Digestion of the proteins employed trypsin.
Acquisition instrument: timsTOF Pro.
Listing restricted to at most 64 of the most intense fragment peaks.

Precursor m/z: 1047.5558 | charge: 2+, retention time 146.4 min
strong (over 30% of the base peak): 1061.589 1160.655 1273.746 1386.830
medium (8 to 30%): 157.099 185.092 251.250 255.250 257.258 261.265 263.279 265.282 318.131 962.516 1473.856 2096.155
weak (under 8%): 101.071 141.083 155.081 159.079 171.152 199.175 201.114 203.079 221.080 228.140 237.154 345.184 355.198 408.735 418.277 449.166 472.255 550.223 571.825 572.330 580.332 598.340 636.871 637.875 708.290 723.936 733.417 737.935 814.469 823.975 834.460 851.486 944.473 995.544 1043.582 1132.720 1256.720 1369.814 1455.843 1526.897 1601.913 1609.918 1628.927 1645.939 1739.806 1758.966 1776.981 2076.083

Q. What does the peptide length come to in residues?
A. 17 amino acid residues.

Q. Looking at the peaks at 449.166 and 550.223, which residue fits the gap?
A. Between the peaks lies a gap of 101.057, matching threonine (T), for which the residue mass is 101.048.

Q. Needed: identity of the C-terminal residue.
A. D, that is, aspartate.

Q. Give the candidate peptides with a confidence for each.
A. (+304.21)-LNSNTQVVLLSATMPSD, probability 99%

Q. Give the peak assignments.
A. y_2 = 221.080, y_3 = 318.131, y_4 = 449.166, y_5 = 550.223, y_7 = 708.290, b_4 = 733.417, b_5 = 834.460, b_6 = 962.516, b_7 = 1061.589, b_8 = 1160.655, b_9 = 1273.746, b_10 = 1386.830, b_11 = 1473.856, b_13 = 1645.939, b_14 = 1776.981, b_7-H2O = 1043.582, b_9-NH3 = 1256.720, b_10-NH3 = 1369.814, b_11-H2O = 1455.843, b_12-H2O = 1526.897, b_13-NH3 = 1628.927, b_14-H2O = 1758.966, internal-PS = 185.092, immonium Q = 101.071

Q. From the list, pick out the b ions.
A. b4, b5, b6, b7, b8, b9, b10, b11, b13 and b14.

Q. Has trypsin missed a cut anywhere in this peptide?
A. The peptide contains none.